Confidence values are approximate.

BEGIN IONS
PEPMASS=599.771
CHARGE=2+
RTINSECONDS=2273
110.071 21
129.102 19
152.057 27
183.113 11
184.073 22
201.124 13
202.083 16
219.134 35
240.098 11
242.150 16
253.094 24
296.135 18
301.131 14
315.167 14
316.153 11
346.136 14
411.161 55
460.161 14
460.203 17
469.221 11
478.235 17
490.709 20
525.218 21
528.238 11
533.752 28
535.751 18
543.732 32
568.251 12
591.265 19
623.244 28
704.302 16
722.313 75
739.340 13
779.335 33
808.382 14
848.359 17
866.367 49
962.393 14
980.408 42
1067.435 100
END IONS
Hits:
- SAHDPDVGSNSL (0.99)
Elemental formula: C48H75N15O21 | Bond coverage: 8 of 11 | Protein: Protocadherin gamma-C3 (PCDHGC3, Q9UN70) | Position in protein: 158-169 | Species: Homo sapiens | Stretches of unproven order: S1-H3, P5-D6
Annotation: 219.134 -> y2 | 296.135 -> b3 | 411.161 -> b4 | 623.244 -> b6 | 722.313 -> b7 | 779.335 -> b8 | 866.367 -> b9 | 980.408 -> b10 | 490.709 -> b10++ | 1067.435 -> b11 | 201.124 -> y2-H2O | 315.167 -> y3-H2O | 316.153 -> y3-NH3 | 460.203 -> y5-NH3 | 704.302 -> b7-H2O | 848.359 -> b9-H2O | 962.393 -> b10-H2O | 525.218 -> b11-H2O++ | 184.073 -> int SN-H2O | 202.083 -> int SN | 253.094 -> int HD | 346.136 -> int GSNS | 110.071 -> immonium H

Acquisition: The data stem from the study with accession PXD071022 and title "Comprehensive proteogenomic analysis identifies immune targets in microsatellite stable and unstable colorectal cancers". Source species: Homo sapiens. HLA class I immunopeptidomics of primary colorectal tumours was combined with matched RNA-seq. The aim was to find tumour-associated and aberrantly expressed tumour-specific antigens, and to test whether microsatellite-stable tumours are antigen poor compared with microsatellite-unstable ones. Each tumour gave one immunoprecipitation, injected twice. The sample: material: primary tumor tissue (colon); clinical group: colorectal adenocarcinoma; extract: HLA class I peptides (W6/32 immunoprecipitation). Keep in mind that nobody digested this sample with a protease before measuring it. The spectra were recorded on Orbitrap Ascend.